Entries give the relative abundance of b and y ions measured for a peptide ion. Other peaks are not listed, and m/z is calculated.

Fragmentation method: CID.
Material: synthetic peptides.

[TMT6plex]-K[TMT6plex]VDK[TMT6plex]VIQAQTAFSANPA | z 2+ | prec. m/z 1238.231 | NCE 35
587.428 20 b1
686.497 30 b2
785.518 60 b8++
801.523 140 b3
849.548 90 b9++
900.072 90 b10++
935.590 190 b11++
1009.124 250 b12++
1052.640 140 b13++
1088.159 100 b14++
1145.180 999 b15++
1158.781 30 b4
1193.707 60 b16++
1257.850 30 b5
1370.934 60 b6
1498.992 40 b7
1570.030 30 b8
1674.938 40 y14
1698.088 20 b9
1870.173 10 b11

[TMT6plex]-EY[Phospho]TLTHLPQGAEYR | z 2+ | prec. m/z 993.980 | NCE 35
338.182 110 y2
359.213 90 b1
410.701 20 y7++
467.225 30 y3
538.262 20 y4
595.283 90 y5
602.242 30 b2
632.812 20 b8++
703.290 50 b3
723.342 40 y6
725.352 30 b10++
760.871 40 b11++
814.877 30 y13++
816.374 110 b4
820.395 999 y7
825.392 20 b12++
906.924 80 b13++
917.422 120 b5
933.479 280 y8
1054.481 190 b6
1070.538 250 y9
1167.565 430 b7
1171.585 110 y10
1264.618 10 b8
1284.670 60 y11
1385.717 60 y12
1392.676 50 b9
1449.698 10 b10
1520.735 30 b11
1628.747 20 y13
1649.777 50 b12
1812.841 50 b13

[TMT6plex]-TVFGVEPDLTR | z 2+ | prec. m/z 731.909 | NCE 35
276.167 20 y2
331.218 200 b1
389.251 709 y3
430.286 260 b2
504.278 20 y4
566.803 10 y10++
577.355 230 b3
601.330 929 y5
634.376 290 b4
733.445 40 b5
829.441 60 y7
862.487 999 b6
886.463 290 y8
959.540 10 b7
1033.531 410 y9
1074.567 699 b8
1132.600 210 y10
1187.651 60 b9
1288.699 70 b10

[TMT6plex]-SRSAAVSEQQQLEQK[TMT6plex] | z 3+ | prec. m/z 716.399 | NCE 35
280.671 10 b3++
316.190 10 b4++
351.708 40 b5++
376.276 280 y1
401.243 50 b6++
444.759 60 b7++
473.303 20 b2
501.793 10 y6++
504.334 490 y2
509.280 390 b8++
565.822 20 y7++
573.309 410 b9++
631.372 30 b4
633.377 819 y3
637.339 769 b10++
701.368 999 b11++
702.410 100 b5
746.461 629 y4
757.910 739 b12++
758.912 20 y11++
801.478 160 b6
822.431 859 b13++
874.520 250 y5
886.460 370 b14++
888.510 70 b7
915.997 30 y14++
1002.578 100 y6
1017.553 170 b8
1130.637 70 y7
1145.611 150 b9
1273.670 90 b10
1346.711 20 y9
1401.728 30 b11
1643.855 10 b13

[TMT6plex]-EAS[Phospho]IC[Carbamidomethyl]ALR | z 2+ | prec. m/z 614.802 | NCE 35
175.119 70 y1
260.139 10 y4++
288.203 150 y2
316.681 20 y5++
359.240 509 y3
400.180 40 y6++
430.250 220 b2
519.271 450 y4
597.248 709 b3
632.355 999 y5
710.332 50 b4
799.353 90 y6
870.390 220 y7
941.400 220 b6
1054.484 260 b7

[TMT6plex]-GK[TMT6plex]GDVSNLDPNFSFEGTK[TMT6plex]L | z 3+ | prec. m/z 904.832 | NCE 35
408.753 130 b4++
489.360 20 y2
501.803 10 b6++
558.824 80 b7++
590.407 10 y3
615.366 60 b8++
647.429 90 y4
672.880 999 b9++
684.872 20 y10++
721.406 20 b10++
742.385 10 y11++
776.472 70 y5
778.428 40 b11++
816.498 30 b4
851.962 120 b12++
855.949 30 y13++
895.478 40 b13++
915.566 10 b5
923.540 50 y6
969.012 20 b14++
1010.572 90 y7
1033.533 60 b15++
1035.023 20 y17++
1062.044 10 b16++
1112.568 10 b17++
1116.641 20 b7
1157.640 30 y8
1229.725 20 b8
1271.683 20 y9
1344.752 100 b9
1368.736 230 y10
1483.763 20 y11

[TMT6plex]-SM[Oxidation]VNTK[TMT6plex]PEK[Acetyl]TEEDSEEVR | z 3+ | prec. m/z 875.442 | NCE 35
274.187 230 y2
317.202 40 b1
367.669 10 y6++
403.230 80 y3
464.238 40 b2
532.273 40 y4
563.306 30 b3
568.331 380 b6++
619.305 959 y5
677.349 60 b4
681.379 170 b8++
696.810 20 y11++
734.332 300 y6
745.336 140 y12++
766.431 190 b9++
778.397 50 b5
816.955 130 b10++
863.374 140 y7
881.477 20 b11++
923.965 170 y13++
945.998 130 b12++
974.489 140 y14++
992.417 100 y8
1003.511 999 b13++
1031.510 190 y15++
1047.027 60 b14++
1081.045 100 y16++
1093.464 160 y9
1111.549 240 b15++
1135.655 160 b6
1154.562 50 y17++
1176.070 859 b16++
1225.604 210 b17++
1263.570 190 y10
1392.613 20 y11
1489.665 470 y12

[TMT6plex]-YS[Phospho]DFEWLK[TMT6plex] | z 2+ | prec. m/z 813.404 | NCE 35
376.276 629 y1
393.234 90 b1
402.744 40 y4++
476.279 20 y5++
489.360 270 y2
533.792 50 y6++
560.232 110 b2
617.291 30 y7++
675.259 899 b3
804.482 410 y4
822.327 70 b4
951.370 999 b5
1066.577 380 y6
1137.449 160 b6
1233.575 30 y7
1250.533 170 b7

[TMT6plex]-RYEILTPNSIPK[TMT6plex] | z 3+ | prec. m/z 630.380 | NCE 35
237.168 35 y2++
339.692 35 b3++
376.276 193 y1
394.247 18 y5++
442.774 35 y6++
452.776 53 b5++
473.328 999 y2
503.300 140 b6++
586.413 158 y3
608.848 88 b8++
652.364 771 b9++
673.445 53 y4
678.377 18 b3
708.906 806 b10++
757.432 123 b11++
787.488 53 y5
884.540 88 y6
904.545 53 b5
1005.593 140 b6
1303.721 18 b9